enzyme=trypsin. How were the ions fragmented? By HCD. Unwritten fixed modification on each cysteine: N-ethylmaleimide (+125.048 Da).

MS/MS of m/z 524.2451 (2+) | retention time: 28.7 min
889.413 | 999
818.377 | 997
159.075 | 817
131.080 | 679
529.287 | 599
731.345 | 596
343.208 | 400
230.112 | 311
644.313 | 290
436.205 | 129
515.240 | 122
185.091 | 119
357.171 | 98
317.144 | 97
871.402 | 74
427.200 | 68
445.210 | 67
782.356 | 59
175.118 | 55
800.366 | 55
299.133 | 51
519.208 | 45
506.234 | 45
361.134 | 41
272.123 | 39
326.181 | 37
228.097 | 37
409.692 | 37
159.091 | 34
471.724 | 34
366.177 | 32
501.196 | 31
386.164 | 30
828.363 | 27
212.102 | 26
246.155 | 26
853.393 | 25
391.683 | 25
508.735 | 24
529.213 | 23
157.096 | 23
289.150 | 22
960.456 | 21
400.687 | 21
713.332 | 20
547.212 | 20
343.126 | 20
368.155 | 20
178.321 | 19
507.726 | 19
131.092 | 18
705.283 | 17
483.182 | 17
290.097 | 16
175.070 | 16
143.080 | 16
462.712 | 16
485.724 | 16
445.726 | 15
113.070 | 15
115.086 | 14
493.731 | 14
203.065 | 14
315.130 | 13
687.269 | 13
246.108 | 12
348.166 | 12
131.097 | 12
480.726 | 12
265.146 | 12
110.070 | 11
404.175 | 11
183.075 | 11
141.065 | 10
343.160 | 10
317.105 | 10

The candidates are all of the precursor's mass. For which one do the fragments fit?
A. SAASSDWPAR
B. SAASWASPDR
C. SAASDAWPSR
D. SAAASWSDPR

Choice A, SAASSDWPAR.

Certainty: 0.99
Identified fragments:
ion	m/z
int. AA-CO	115.086
a2	131.080
b2-H2O	141.065
int. AA	143.080
b2	159.075
imm W	159.091
int. SS	175.070
y1	175.118
int. SD	203.065
b3-H2O	212.102
int. ASS-H2O	228.097
b3	230.112
int. ASS	246.108
y2	246.155
a4	289.150
int. SSD	290.097
b4-H2O	299.133
b4	317.144
y3-NH3	326.181
y3	343.208
y6-H2O^2	357.171
int. ASSD	361.134
y6^2	366.177
b5-H2O	386.164
y7-H2O^2	400.687
b5	404.175
y7^2	409.692
y8-H2O^2	436.205
y8^2	445.210
y9-H2O^2	471.724
y9^2	480.726
b6-H2O	501.196
precursor-H2O^2	515.240
b6	519.208
y4	529.287
y5	644.313
b7-H2O	687.269
b7	705.283
y6-H2O	713.332
y6	731.345
y7-H2O	800.366
y7	818.377
y8-H2O	871.402
y8	889.413
y9	960.456